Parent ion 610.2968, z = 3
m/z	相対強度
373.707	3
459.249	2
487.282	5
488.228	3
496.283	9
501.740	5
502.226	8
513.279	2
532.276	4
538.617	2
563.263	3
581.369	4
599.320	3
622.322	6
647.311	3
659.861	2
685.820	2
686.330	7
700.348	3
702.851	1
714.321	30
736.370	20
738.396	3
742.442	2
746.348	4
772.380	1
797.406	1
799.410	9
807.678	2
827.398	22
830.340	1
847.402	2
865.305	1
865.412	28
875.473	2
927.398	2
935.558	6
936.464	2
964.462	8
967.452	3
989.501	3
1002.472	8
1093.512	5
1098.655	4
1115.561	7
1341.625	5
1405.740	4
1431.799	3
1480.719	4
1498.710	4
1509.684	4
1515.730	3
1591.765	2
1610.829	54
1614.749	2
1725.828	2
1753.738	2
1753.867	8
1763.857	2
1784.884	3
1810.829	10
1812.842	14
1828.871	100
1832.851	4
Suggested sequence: CDIRPEIHENYRING - 0.99
Modifications: none
Calculated mass: 1827.8686 Da
Intensity explained: 71%
Bonds covered: 9 of 14
Protein: V-type proton ATPase subunit G 1 (Atp6v1g1, Q9CR51)
Residues whose order the peaks leave open: C1-D2, I3-R4, P5-E6, R12-N14
What each peak is: 488.228: b4; 496.283: int. IRPE; 501.740: y8++; 622.322: y5; 685.820: b11++; 686.330: a6; 714.321: b6; 736.370: y6; 797.406: y13-NH3++; 799.410: a7; 827.398: b7; 847.402: y7-H2O; 865.412: y7; 936.464: a8; 964.462: b8; 1002.472: y8; 1093.512: b9; 1115.561: y9; 1480.719: y12-NH3; 1509.684: b12-NH3; 1610.829: y13; 1753.867: b14; 1828.871: precursor

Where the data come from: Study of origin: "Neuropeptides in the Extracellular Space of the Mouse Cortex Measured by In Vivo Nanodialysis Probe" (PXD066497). Organism: Mus musculus. Digestion: none; peptides measured without protease treatment. MS used: timsTOF Pro.